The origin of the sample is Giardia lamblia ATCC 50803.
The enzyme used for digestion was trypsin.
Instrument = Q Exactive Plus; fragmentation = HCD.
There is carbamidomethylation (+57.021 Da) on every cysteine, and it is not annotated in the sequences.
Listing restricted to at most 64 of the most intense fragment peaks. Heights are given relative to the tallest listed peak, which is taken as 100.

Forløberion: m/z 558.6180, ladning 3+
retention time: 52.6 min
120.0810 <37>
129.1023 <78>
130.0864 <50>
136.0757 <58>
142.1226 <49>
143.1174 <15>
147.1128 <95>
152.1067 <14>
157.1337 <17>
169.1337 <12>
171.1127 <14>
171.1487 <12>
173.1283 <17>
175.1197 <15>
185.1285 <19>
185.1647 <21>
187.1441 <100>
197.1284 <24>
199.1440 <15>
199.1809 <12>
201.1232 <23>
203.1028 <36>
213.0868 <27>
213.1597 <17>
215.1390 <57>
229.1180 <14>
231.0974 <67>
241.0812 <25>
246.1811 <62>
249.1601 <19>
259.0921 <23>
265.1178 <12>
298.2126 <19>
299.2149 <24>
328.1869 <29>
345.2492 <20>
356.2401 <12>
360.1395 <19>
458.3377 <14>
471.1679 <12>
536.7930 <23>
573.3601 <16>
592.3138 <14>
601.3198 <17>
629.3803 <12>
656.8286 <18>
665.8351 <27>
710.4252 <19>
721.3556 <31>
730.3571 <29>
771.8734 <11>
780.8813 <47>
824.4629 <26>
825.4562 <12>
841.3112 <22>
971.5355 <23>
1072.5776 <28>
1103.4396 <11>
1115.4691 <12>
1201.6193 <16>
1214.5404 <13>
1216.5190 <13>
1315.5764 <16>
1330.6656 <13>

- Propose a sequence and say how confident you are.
  ITEEETFNHDIVVK (confidence 99%)

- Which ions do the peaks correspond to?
  187.1441  a2
147.1128  y1
129.1023  y1-H2O
231.0974  int. TE
246.1811  y2
215.1390  b2
130.0864  y1-NH3
780.8813  y13²⁺
120.0810  imm(F)
203.1028  int. TE-CO
721.3556  y12-H2O²⁺
730.3571  y12²⁺
328.1869  int. DIV
1072.5776  y9
665.8351  y11²⁺
213.0868  int. TE-H2O
824.4629  y7
241.0812  int. EE-H2O
197.1284  b2-H2O
536.7930  y9²⁺
971.5355  y8
259.0921  int. EE
201.1232  int. DI-CO
185.1647  int. IV-CO
345.2492  y3
360.1395  int. TEE
710.4252  y6
656.8286  y11-H2O²⁺
173.1283  y3²⁺
601.3198  y10²⁺
213.1597  int. IV
1201.6193  y10
573.3601  y5
199.1440  int. VV
229.1180  int. DI
458.3377  y4
592.3138  y10-H2O²⁺
1330.6656  y11
1216.5190  b10
171.1487  int. VV-CO
771.8734  y13-H2O²⁺

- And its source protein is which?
  Ankyrin repeat protein 1 (GL50803_009720, A8B5M0, Giardia intestinalis), residues 658 to 671.

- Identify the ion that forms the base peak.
  m/z 187.1441 is due to a2, that is, the first 2 residues (IT), charge 1+, minus CO.

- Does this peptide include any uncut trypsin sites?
  No missed cleavages.

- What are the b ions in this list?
  b2 and b10.